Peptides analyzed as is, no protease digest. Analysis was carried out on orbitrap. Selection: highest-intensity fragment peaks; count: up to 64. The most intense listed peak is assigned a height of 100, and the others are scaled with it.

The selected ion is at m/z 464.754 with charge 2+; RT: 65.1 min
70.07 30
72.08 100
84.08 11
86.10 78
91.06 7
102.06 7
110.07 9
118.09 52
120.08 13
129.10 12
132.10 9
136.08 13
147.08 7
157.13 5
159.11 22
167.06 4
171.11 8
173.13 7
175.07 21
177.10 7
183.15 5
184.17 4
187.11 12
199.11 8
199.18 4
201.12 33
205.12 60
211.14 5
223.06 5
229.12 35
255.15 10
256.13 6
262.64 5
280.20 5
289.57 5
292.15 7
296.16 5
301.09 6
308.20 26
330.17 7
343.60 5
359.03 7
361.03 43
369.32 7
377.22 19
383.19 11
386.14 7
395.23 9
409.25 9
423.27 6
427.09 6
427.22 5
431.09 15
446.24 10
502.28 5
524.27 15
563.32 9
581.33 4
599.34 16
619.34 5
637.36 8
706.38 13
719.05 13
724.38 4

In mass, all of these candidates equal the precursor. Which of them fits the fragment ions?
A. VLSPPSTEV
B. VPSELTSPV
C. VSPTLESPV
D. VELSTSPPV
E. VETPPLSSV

VETPPLSSV, choice E.

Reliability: confident, 99%
Explained peaks:
70.07: Imm-P
72.08: Imm-V
86.10: Imm-L/I
102.06: Imm-E
118.09: y1
147.08: internal SS-CO
171.11: internal TP-CO
175.07: internal SS
183.15: internal PL-CO
187.11: y2-H2O
199.11: internal TP
201.12: a2
205.12: y2
211.14: internal PL
229.12: b2
292.15: y3
296.16: internal TPP
308.20: internal PPL
330.17: b3
395.23: internal PPLS
427.22: b4
502.28: y5
524.27: b5
581.33: y6-H2O
599.34: y6
619.34: b6-H2O
637.36: b6
706.38: b7-H2O
724.38: b7